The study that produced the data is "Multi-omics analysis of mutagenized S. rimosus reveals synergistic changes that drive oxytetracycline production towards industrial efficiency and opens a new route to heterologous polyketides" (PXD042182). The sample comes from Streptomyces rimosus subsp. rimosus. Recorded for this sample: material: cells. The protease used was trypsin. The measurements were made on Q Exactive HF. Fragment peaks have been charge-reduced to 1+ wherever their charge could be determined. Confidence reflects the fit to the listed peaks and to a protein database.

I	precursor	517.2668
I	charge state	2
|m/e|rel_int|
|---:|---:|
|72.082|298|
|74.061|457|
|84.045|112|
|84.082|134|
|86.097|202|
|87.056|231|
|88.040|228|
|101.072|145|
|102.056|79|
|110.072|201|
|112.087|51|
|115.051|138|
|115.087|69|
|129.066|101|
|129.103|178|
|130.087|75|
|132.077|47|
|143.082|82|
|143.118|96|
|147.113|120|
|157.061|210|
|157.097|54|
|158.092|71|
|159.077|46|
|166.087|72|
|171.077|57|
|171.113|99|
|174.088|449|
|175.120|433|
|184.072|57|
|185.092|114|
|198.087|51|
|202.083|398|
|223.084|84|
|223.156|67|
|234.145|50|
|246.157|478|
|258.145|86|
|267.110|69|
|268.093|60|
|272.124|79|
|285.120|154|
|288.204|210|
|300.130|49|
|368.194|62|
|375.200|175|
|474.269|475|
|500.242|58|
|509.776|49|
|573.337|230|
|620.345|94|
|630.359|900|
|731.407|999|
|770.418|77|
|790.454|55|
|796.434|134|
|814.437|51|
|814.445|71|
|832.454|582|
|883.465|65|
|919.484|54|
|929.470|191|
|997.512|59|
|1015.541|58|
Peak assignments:
  72.082 imm V
  74.061 imm T
  84.045 imm E-H2O
  87.056 a1
  102.056 imm E
  112.087 imm R-NH3
  129.103 GV-CO internal
  157.097 GV internal
  158.092 y1-NH3
  159.077 TG internal
  174.088 a2
  175.120 y1
  184.072 b2-H2O
  202.083 b2
  246.157 y2
  258.145 TGV internal
  285.120 b3-H2O
  375.200 y3
  474.269 y4
  573.337 y5
  630.359 y6
  731.407 y7
  814.445 y8-H2O
  832.454 y8
  919.484 y9
Interpretation: NSTTGVVEAR, probability 0.99
Molecular formula: C41H72N14O17
Precursor error: -0.9 ppm
Explained intensity: 65%
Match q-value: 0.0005
Protein match: 2,3,4,5-tetrahydropyridine-2,6-dicarboxylate N-succinyltransferase (dapD, A0ABY3Z979)
Species: Streptomyces rimosus
Residues the ladder does not order: none